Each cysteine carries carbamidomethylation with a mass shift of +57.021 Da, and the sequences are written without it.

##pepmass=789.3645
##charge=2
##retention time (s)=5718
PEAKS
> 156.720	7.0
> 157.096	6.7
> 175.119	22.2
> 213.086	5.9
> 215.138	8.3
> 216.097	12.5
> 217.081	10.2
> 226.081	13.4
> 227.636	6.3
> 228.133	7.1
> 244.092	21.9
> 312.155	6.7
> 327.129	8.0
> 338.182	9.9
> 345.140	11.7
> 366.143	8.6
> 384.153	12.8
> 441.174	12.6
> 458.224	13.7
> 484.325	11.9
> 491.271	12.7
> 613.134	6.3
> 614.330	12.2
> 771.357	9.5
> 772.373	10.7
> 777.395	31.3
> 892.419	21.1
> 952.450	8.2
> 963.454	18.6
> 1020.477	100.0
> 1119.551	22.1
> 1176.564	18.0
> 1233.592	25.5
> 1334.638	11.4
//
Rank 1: ENTGGVGADYYIYR [99%]
Matched intensity: 76%; Protein's organism: Aquifex aeolicus; Observed mass: 1576.714 Da; Order taken from the database: E1-N2, Y11-I12
What each peak is:
y_1: 175.119
y_2: 338.182
y_4: 614.330
y_5: 777.395
y_6: 892.419
y_7: 963.454
y_8: 1020.477
y_9: 1119.551
y_10: 1176.564
y_11: 1233.592
y_12: 1334.638
b_2: 244.092
b_3: 345.140
b_2-H2O: 226.081
b_3-H2O: 327.129
b_4-H2O: 384.153
b_5-H2O: 441.174
a_2: 216.097
internal-GV: 157.096
internal-VGA: 228.133

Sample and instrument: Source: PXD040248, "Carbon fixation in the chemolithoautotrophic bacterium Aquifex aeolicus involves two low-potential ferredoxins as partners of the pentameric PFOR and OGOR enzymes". Organism: Aquifex aeolicus. Conditions of this sample: strain: VF5; material: cells; medium: SME mineral medium with thiosulfate under H2/CO2; time: late exponential phase; extract: total protein extract (5% SDS), S-Trap digestion. Peptides were produced with trypsin as the protease. MS2 spectra: HCD, acquired on Q Exactive.